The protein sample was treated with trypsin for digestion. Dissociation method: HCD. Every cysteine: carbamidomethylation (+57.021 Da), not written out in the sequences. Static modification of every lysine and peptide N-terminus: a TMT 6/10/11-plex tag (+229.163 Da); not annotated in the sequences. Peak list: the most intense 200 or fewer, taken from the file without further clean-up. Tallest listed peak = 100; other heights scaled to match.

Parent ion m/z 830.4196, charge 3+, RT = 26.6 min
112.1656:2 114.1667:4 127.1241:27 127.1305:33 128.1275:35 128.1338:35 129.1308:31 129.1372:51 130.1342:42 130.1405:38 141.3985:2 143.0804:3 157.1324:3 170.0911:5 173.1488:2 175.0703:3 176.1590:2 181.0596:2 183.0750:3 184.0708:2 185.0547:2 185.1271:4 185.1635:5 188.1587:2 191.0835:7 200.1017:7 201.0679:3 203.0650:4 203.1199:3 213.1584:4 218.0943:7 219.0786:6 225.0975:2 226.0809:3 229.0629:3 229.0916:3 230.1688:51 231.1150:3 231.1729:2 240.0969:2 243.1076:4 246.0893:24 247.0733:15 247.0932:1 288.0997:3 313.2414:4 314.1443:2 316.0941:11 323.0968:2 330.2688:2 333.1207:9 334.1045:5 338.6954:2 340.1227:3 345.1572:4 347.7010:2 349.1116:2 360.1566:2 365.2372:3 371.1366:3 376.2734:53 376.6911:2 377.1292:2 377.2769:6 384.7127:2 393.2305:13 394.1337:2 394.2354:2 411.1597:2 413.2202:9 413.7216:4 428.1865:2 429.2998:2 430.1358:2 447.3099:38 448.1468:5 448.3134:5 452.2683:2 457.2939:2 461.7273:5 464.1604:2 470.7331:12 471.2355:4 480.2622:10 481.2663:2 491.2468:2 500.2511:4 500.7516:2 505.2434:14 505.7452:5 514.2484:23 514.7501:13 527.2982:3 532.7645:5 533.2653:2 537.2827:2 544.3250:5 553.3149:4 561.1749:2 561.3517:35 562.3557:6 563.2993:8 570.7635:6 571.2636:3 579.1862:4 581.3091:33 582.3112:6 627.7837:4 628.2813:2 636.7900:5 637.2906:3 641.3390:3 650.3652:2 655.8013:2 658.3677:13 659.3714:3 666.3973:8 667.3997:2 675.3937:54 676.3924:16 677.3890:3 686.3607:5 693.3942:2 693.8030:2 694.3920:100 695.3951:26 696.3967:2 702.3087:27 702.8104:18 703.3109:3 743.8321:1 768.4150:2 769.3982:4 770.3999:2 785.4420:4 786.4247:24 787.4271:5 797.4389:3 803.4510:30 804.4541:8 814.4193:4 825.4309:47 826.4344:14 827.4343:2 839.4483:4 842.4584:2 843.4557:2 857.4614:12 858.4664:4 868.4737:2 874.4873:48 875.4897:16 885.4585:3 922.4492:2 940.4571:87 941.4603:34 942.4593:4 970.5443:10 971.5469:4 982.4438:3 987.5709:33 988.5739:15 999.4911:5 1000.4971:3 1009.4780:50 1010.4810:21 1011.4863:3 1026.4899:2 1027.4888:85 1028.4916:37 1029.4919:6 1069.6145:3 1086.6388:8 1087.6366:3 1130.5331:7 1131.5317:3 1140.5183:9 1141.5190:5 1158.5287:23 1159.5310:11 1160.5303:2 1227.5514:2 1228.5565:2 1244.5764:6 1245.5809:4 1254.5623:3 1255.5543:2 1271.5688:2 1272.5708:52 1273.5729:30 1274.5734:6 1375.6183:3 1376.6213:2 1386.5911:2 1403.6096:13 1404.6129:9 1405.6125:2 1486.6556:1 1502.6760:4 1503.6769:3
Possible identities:
1) YSTLMDSMNMVLAQNNAK - 99%
Modified residues: only the fixed ones
Molecular formula: C100[13C]8H179N25[15N]2O33S3
Matched intensity: 85%
Backbone bonds with an ion: 17 of 17
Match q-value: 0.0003
Observed mass: 2488.237 Da
Residues the ladder does not order: none
Ions assigned:
376.27,y1
447.31,y2
561.35,y3
675.39,y4
803.45,y5
874.49,y6
987.57,y7
1086.64,y8
393.23,b1
480.26,b2
581.31,b3
694.39,b4
825.43,b5
940.46,b6
1027.49,b7
1158.53,b8
1272.57,b9
1403.61,b10
1502.68,b11
429.30,y2-H2O
544.33,y3-NH3
658.37,y4-NH3
786.42,y5-NH3
857.46,y6-NH3
970.54,y7-NH3
1069.61,y8-NH3
563.30,b3-H2O
922.45,b6-H2O
1009.48,b7-H2O
1140.52,b8-H2O
1254.56,b9-H2O
1386.59,b10-NH3
365.24,a1
452.27,a2
553.31,a3
666.40,a4
797.44,a5
999.49,a7
1130.53,a8
1244.58,a9
1375.62,a10
157.13,int LA-CO
175.07,int DS-CO
185.05,int DS-H2O
185.13,int LA
185.16,int VL-CO
191.08,int SM-CO
200.10,int AQ
201.07,int SM-H2O
203.07,int DS
203.12,int MV-CO
213.16,int VL
218.09,int MN-CO
219.08,int SM
229.09,int NN
231.12,int MV
243.11,int QN
246.09,int MN
247.07,int MD
314.14,int AQN
316.09,int MDS-H2O
333.12,int SMN
334.10,int MDS
345.16,int NMV
360.16,int LMD
377.13,int MNM
428.19,int AQNN
448.15,int DSMN
464.16,int SMNM
230.17,intact tag
127.12,reporter ion
127.13,reporter ion
128.13,reporter ion
128.13,reporter ion
129.13,reporter ion
129.14,reporter ion
130.13,reporter ion
130.14,reporter ion
231.17,intact tag isotope
247.09,int MN isotope
377.28,y1 isotope
394.24,b1 isotope
448.31,y2 isotope
481.27,b2 isotope
562.36,y3 isotope
582.31,b3 isotope
659.37,y4-NH3 isotope
667.40,a4 isotope
676.39,y4 isotope
695.40,b4 isotope
696.40,b4 2nd isotope
787.43,y5-NH3 isotope
804.45,y5 isotope
826.43,b5 isotope
827.43,b5 2nd isotope
858.47,y6-NH3 isotope
875.49,y6 isotope
941.46,b6 isotope
942.46,b6 2nd isotope
971.55,y7-NH3 isotope
988.57,y7 isotope
1000.50,a7 isotope
1010.48,b7-H2O isotope
1011.49,b7-H2O 2nd isotope
1028.49,b7 isotope
1029.49,b7 2nd isotope
1087.64,y8 isotope
1131.53,a8 isotope
1141.52,b8-H2O isotope
1159.53,b8 isotope
1160.53,b8 2nd isotope
1245.58,a9 isotope
1273.57,b9 isotope
1274.57,b9 2nd isotope
1376.62,a10 isotope
1404.61,b10 isotope
1405.61,b10 2nd isotope
1503.68,b11 isotope